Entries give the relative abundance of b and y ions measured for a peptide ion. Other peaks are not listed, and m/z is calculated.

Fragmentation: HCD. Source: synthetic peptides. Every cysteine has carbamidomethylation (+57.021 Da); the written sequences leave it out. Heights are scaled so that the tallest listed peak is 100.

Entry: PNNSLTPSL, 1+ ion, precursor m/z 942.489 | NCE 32
212.103 60 "b2"
316.187 67 "y3"
326.146 92 "b3"
413.178 100 "b4"
417.234 27 "y4"
526.262 31 "b5"
627.310 49 "b6"
811.394 14 "b8"

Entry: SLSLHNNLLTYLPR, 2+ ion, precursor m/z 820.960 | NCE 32
175.119 13 "y1"
201.123 32 "b2"
272.172 50 "y2"
288.155 40 "b3"
385.256 22 "y3"
401.239 2 "b4"
538.298 28 "b5"
548.319 17 "y4"
620.844 84 "y10²⁺"
649.367 41 "y5"
652.341 14 "b6"
677.385 13 "y11²⁺"
720.902 28 "y12²⁺"
762.451 42 "y6"
766.384 10 "b7"
777.444 5 "y13²⁺"
875.535 21 "y7"
879.468 14 "b8"
989.578 45 "y8"
992.552 8 "b9"
1093.600 2 "b10"
1103.621 100 "y9"
1240.680 52 "y10"
1256.663 4 "b11"
1353.764 5 "y11"
1369.747 5 "b12"
1440.796 7 "y12"

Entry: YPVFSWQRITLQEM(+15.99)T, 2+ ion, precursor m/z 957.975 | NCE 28
120.066 2 "y1"
261.123 100 "b2"
267.101 72 "y2"
360.192 83 "b3"
396.144 57 "y3"
507.260 41 "b4"
524.202 48 "y4"
589.311 4 "b9²⁺"
594.292 17 "b5"
637.286 30 "y5"
639.835 9 "b10²⁺"
696.377 9 "b11²⁺"
738.334 22 "y6"
760.406 33 "b12²⁺"
778.382 4 "y12²⁺"
780.372 7 "b6"
824.928 85 "b13²⁺"
851.418 7 "y7"
876.443 22 "y14²⁺"
898.445 50 "b14²⁺"
908.430 13 "b7"
1007.519 28 "y8"
1064.531 26 "b8"
1135.578 28 "y9"
1177.615 46 "b9"
1278.663 50 "b10"
1321.657 35 "y10"
1391.747 80 "b11"
1408.689 61 "y11"
1519.806 65 "b12"
1555.757 61 "y12"
1648.848 33 "b13"
1654.826 22 "y13"